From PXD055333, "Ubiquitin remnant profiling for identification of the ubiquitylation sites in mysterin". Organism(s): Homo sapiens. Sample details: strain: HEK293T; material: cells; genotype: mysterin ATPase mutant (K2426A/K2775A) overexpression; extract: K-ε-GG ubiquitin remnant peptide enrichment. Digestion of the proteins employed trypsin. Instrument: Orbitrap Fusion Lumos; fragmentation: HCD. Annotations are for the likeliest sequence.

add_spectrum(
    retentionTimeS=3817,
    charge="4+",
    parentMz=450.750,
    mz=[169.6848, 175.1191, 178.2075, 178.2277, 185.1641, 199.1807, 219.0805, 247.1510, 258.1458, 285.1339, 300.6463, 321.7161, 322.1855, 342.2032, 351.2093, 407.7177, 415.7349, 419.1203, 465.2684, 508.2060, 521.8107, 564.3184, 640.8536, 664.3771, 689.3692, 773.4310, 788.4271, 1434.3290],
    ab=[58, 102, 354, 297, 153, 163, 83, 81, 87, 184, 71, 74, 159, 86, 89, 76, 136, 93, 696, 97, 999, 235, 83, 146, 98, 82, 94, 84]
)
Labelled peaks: 175.1191 y1+ +R; 351.2093 y4++ +K[+114.0429]QR; 415.7349 y5++ +E; 465.2684 y6++ +V; 521.8107 y7++ +I; 664.3771 y10++ +DGI; 342.2032 b3+ +LLD; 199.1807 a2+
Call: LLDMDGIIVEK[+114.0429]QRR
Estimated confidence: almost certain, 99%
Not ruled out: none close
Molecular formula: C76H134N24O24S
Monoisotopic mass: 1798.9724 Da
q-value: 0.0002
Taxon: Homo sapiens
Stretches of unproven order: L1-D3, D5-I7, K11-R13